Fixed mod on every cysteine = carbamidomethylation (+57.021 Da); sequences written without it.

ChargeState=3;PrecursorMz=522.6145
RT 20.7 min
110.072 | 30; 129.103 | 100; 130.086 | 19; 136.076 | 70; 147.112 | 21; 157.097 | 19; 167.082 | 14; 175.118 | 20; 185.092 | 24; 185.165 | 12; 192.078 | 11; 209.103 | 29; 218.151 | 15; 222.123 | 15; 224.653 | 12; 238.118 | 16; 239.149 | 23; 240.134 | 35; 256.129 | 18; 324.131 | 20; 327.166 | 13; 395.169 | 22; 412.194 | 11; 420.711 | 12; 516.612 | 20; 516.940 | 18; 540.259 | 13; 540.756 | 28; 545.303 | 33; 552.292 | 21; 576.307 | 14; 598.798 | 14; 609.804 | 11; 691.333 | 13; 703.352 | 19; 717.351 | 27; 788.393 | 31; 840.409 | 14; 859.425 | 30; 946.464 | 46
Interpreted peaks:
y1 +K	147.112
y2 +A	218.151
y6	703.352
y7 +H	840.409
y7++	420.711
y10++ +VQE	598.798
y1-H2O	129.103
y1-NH3	130.086
y7-NH3++	412.194
y9-H2O++	540.259
y9-NH3++	540.756
b2-H2O	239.149
b2-NH3	240.134
parent-H2O+++	516.612
parent-NH3+++	516.940
immonium H	110.072
First choice: QKIVQEHDELQAK 90%
Modifications: none | Explained intensity: 42% | Cleavages seen: 5 of 12 | Neutral mass: 1564.822 Da | Order not fixed by the main ion series: Q1-I3, V4-E6, D8-Q11

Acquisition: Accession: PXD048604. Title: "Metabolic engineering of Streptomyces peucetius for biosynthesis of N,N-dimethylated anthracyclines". The sample is from Streptomyces peucetius subsp. caesius. Protein digestion was performed with trypsin. Fragmentation was carried out by HCD, with Q Exactive HF as the instrument.